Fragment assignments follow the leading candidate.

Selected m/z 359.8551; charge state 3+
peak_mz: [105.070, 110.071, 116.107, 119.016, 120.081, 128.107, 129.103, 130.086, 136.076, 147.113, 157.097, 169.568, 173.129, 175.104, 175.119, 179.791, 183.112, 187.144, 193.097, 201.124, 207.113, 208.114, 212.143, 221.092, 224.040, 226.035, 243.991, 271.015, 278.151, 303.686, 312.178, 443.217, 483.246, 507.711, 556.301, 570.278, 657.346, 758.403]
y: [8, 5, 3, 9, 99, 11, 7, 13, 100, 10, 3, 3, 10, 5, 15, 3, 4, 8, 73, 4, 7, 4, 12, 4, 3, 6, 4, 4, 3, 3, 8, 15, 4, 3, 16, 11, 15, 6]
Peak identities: 175.119 (y1), 312.178 (y2), 443.217 (y3), 556.301 (y4), 657.346 (y5), 758.403 (y6), 221.092 (b2), 193.097 (a2), 173.129 (int(VT-CO)), 183.112 (int(VT-H2O)), 201.124 (int(VT)), 110.071 (Imm-H), 136.076 (Imm-Y)
Likeliest peptide: GYVTTLMHR 99%
Modifications: none; Formula: C47H76N14O13S; Mass error: -0.2 ppm; Matched intensity: 53%; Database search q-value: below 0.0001; Source protein: DNA polymerase I (polA, O34996); Location: 765-773; Precursor neutral mass: 1076.543 Da; Stretches of unproven order: G1-Y2

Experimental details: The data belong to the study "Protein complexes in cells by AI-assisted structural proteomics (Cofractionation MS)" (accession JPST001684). Sampled organism(s): Bacillus subtilis subsp. subtilis str. 168. The sample: strain: 168. The peptides result from digestion with trypsin. The spectra were recorded on Q Exactive.